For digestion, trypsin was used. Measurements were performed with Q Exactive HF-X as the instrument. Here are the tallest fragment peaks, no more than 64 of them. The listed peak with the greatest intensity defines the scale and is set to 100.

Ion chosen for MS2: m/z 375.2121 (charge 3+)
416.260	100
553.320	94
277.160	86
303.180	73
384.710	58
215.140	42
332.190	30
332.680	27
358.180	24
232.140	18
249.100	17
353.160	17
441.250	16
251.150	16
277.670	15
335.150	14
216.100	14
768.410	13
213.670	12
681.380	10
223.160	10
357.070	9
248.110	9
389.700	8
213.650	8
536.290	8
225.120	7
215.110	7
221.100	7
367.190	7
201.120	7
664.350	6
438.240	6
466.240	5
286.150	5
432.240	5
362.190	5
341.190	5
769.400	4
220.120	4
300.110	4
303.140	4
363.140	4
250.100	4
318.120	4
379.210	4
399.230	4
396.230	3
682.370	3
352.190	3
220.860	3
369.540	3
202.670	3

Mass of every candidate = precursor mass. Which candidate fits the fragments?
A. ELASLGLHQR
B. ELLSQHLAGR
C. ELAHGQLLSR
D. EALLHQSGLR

Best fit: B
Tally of matched b and y ions: 4 for A, 10 for B, 1 for C and 0 for D.

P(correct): 99%
Peaks accounted for: 215.110 is y2-NH3 | 215.140 is a2 | 225.120 is b2-H2O | 232.140 is y2 | 251.150 is internal HL | 277.160 is y5^2 | 286.150 is y3-NH3 | 303.180 is y3 | 332.680 is y6-NH3^2 | 341.190 is y6^2 | 369.540 is precursor-NH3^3 | 379.210 is internal QHL | 384.710 is y7^2 | 399.230 is y4-NH3 | 416.260 is y4 | 432.240 is y8-H2O^2 | 438.240 is b8-NH3^2 | 441.250 is y8^2 | 466.240 is internal LSQH | 536.290 is y5-NH3 | 553.320 is y5 | 664.350 is y6-NH3 | 681.380 is y6 | 768.410 is y7